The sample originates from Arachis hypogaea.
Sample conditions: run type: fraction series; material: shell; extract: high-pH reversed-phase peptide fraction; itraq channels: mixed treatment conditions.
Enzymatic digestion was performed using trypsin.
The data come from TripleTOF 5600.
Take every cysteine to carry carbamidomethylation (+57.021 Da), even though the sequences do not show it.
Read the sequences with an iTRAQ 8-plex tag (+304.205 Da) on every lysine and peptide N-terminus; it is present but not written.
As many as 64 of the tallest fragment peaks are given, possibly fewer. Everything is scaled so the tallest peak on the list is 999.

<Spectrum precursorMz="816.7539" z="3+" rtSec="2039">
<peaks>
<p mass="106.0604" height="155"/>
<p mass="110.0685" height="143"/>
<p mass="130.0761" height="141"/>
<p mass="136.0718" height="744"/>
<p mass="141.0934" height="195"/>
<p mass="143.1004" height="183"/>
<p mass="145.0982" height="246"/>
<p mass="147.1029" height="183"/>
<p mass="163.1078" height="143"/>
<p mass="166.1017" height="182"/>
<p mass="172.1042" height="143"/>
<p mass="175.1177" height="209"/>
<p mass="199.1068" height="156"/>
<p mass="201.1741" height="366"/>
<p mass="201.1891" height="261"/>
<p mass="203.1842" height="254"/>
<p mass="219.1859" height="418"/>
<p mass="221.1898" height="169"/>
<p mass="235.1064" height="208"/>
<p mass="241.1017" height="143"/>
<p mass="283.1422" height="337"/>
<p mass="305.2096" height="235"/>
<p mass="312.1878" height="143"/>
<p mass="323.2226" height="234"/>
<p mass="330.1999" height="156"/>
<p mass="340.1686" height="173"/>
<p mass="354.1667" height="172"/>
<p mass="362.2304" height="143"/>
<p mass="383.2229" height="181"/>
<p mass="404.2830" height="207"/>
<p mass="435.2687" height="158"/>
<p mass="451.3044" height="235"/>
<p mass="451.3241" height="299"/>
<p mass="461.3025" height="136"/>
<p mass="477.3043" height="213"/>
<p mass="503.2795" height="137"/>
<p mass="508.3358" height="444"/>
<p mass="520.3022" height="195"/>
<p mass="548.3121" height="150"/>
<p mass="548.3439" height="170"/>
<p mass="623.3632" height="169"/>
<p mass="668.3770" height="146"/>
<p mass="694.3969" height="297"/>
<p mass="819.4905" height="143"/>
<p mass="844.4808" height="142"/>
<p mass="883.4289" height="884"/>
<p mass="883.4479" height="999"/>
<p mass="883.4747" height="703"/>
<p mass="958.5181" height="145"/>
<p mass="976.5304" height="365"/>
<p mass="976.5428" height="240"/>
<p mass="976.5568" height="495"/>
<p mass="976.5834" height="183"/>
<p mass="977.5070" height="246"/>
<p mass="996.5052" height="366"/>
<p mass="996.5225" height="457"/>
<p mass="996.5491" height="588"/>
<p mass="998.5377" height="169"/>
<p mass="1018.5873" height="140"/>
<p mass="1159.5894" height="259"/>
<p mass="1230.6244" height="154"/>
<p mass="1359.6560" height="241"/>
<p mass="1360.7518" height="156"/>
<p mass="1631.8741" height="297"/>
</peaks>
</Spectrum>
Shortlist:
1. GGTFTDIYAEIPGQAN[Deamidated]GK 99%
Modifications: deamidation on N16
Theoretical neutral mass: 2447.2794 Da
Precursor mass error: -16.1 ppm
Precursor neutral mass: 2447.240 Da
Order not shown by the fragments: G2-T3, F4-D6, P12-Q14
Fragment ions:
305.2096,intact tag
312.1878,y3(2+)
362.2304,b1
451.3241,y1
508.3358,y2
520.3022,b3
623.3632,y3
694.3969,y4
883.4479,b6
976.5304,y7
996.5225,b7
1159.5894,b8
1230.6244,b9
1359.6560,b10